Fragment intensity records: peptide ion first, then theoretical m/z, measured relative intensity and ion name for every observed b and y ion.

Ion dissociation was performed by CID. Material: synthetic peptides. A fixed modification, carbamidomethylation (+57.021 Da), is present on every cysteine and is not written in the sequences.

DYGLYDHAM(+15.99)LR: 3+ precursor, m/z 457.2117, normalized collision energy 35
175.119	10 y1
218.123	1 y3^2
279.098	100 b2
288.203	4 y2
322.171	20 y5^2
336.119	24 b3
379.684	23 y6^2
435.238	18 y3
449.203	82 b4
461.216	29 y7^2
468.198	1 b8^2
506.276	10 y4
517.758	45 y8^2
541.716	3 b9^2
598.258	9 b10^2
612.266	6 b5
627.800	5 y10^2
643.334	10 y5
727.293	3 b6
758.361	2 y6
921.425	1 y7

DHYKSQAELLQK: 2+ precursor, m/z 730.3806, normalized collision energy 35
253.093	13 b2
275.171	4 y2
351.213	1 y6^2
380.175	1 b6^2
388.255	5 y3
416.156	23 b3
480.215	1 b8^2
501.340	16 y4
536.757	4 b9^2
544.251	7 b4
593.299	5 b10^2
604.338	8 y10^2
630.382	7 y5
631.283	4 b5
657.328	10 b11^2
672.867	100 y11^2
701.419	10 y6
759.342	4 b6
829.478	6 y7
830.379	6 b7
916.510	38 y8
959.422	10 b8
1044.605	24 y9
1072.506	8 b9
1185.590	12 b10
1207.668	26 y10
1313.648	4 b11

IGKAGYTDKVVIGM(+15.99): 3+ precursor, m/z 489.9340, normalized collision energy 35
150.108	1 b3^2
166.053	14 y1
171.113	2 b2
214.137	2 b5^2
223.075	31 y2
295.668	1 b6^2
299.208	1 b3
331.699	1 y6^2
336.159	25 y3
346.192	3 b7^2
370.245	1 b4
389.212	1 y7^2
403.706	4 b8^2
427.266	1 b5
435.227	6 y4
439.736	3 y8^2
517.287	13 b10^2
521.268	1 y9^2
534.296	3 y5
566.822	63 b11^2
585.297	1 y11^2
590.330	6 b6
623.364	100 b12^2
649.345	3 y12^2
651.874	62 b13^2
662.391	5 y6
677.855	21 y13^2
691.377	3 b7
777.417	6 y7
806.404	3 b8
878.465	1 y8
934.499	1 b9
1033.568	1 b10
1132.636	1 b11
1169.587	1 y11